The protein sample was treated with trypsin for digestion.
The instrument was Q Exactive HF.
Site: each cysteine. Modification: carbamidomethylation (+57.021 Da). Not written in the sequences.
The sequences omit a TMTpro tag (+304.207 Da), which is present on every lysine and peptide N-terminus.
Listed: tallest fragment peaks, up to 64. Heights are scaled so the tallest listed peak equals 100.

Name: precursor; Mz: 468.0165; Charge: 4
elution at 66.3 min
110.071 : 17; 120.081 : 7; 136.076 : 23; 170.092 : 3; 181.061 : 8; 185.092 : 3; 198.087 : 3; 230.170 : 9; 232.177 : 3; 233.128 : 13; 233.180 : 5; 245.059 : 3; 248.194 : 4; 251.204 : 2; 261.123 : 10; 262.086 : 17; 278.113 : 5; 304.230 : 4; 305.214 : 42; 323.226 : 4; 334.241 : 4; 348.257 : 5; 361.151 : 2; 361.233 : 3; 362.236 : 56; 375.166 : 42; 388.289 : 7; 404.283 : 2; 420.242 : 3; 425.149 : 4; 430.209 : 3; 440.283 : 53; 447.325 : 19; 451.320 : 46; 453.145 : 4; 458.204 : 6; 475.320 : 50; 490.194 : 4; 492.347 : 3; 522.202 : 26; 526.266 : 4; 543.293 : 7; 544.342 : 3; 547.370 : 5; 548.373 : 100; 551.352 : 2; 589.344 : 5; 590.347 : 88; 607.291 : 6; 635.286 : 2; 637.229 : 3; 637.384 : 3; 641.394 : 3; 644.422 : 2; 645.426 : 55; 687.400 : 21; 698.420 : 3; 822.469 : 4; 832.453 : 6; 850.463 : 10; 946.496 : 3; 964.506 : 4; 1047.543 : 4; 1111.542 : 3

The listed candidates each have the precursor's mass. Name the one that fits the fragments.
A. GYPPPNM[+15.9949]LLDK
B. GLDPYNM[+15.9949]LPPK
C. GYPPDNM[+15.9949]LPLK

Candidate B.

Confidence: confident
Matched peaks:
  136.076 imm Y
  233.128 int. PY-CO
  261.123 int. PY
  262.086 int. NM[+15.9949]
  278.113 int. YN
  305.214 cleaved tag
  334.241 a(1)+
  362.236 b(1)+
  375.166 int. PYN
  425.149 int. YNM[+15.9949]
  447.325 a(2)+
  451.320 y(1)+
  475.320 b(2)+
  490.194 int. DPYN
  522.202 int. PYNM[+15.9949]
  548.373 y(2)+
  590.347 b(3)+
  635.286 int. PYNM[+15.9949]L
  645.426 y(3)+
  687.400 b(4)+
  822.469 a(5)+
  832.453 b(5)-H2O+
  850.463 b(5)+
  946.496 b(6)-H2O+
  964.506 b(6)+
  1047.543 b(7)-CH4SO+
  1111.542 b(7)+